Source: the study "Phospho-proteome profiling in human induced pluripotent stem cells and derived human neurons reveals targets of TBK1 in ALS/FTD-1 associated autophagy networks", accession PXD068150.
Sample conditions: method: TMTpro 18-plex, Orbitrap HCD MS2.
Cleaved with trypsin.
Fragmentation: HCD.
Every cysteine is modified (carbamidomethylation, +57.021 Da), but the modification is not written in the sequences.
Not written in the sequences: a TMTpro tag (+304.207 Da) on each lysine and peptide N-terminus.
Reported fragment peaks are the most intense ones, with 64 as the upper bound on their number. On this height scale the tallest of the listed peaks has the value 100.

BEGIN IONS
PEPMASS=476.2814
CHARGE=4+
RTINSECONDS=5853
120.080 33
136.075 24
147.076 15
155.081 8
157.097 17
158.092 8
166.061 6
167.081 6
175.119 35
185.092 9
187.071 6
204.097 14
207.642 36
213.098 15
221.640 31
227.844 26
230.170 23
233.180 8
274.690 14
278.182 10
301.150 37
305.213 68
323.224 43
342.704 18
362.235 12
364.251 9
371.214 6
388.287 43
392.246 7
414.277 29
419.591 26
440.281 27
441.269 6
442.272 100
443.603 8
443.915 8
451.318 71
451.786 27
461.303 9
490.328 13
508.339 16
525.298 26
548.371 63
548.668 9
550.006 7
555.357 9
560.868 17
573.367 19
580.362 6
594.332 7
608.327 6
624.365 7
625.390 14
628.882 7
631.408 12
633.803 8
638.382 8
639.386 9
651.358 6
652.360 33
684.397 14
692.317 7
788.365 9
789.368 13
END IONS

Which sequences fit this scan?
{"HLEGKT[Phospho]PK": 0.99}

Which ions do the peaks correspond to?
451.318 = y1 | 548.371 = y2 | 274.690 = y2^2 | 442.272 = b1 | 221.640 = b1^2 | 555.357 = b2 | 278.182 = b2^2 | 684.397 = b3 | 342.704 = b3^2 | 371.214 = b4^2 | 631.408 = y3-H3PO4 | 560.868 = y5-H3PO4^2 | 625.390 = y6-H3PO4^2 | 628.882 = b6-H3PO4^2 | 414.277 = a1 | 451.786 = precursor-H3PO4^4 | 305.213 = whole tag

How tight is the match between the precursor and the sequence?
The calculated m/z comes out at 476.2812, for an error of +0.4 ppm.